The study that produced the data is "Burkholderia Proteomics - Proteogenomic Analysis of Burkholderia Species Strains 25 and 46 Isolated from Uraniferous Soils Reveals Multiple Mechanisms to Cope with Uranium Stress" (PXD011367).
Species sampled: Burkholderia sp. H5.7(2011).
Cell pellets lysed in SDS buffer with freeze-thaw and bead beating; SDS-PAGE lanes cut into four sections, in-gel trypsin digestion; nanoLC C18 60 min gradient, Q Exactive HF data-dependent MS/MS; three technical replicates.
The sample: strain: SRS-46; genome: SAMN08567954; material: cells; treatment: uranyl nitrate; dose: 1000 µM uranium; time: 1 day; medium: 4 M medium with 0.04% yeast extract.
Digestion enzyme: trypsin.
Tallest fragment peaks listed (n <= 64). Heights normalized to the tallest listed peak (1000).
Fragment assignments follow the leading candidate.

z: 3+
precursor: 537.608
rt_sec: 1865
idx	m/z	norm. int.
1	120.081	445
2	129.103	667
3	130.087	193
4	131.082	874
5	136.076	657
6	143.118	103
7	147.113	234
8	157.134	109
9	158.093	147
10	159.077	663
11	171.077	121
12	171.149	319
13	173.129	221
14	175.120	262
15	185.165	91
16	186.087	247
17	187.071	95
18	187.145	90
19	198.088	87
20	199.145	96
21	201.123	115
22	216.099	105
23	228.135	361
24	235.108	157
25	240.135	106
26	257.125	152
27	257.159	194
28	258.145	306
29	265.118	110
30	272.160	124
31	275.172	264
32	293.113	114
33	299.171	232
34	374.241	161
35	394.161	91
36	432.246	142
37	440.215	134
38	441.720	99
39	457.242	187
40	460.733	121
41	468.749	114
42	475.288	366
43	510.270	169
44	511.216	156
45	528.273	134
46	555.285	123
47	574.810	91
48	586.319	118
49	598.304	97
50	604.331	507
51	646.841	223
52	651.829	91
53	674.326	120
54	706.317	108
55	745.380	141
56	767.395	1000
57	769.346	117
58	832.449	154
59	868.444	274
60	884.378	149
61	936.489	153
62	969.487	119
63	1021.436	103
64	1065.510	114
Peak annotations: [(129.103, "y1-18"), (130.087, "y1-17"), (131.082, "a2"), (136.076, "imm(Y)"), (147.113, "y1"), (158.093, "internal-NA-28"), (159.077, "b2"), (173.129, "internal-TV-28"), (186.087, "internal-NA"), (198.088, "internal-NT-18"), (201.123, "internal-TV"), (216.099, "internal-NT"), (228.135, "internal-LN"), (257.125, "internal-NAA"), (257.159, "y2-18"), (258.145, "y2-17"), (265.118, "internal-TY"), (272.160, "b3"), (275.172, "y2"), (293.113, "internal-YE"), (299.171, "internal-ALN"), (374.241, "y3"), (394.161, "internal-TYE"), (440.215, "b5-17"), (457.242, "b5"), (475.288, "y4"), (510.270, "b6-18"), (528.273, "b6"), (586.319, "y5-18"), (604.331, "y5"), (767.395, "y6"), (868.444, "y7"), (969.487, "y8")]
Top hit: SALNAANTTYETVQK 0.99
Modifications: none; Elemental formula: C68H111N19O26; Intensity explained: 68%; Bond coverage: 12 of 14; Observed mass: 1609.802 Da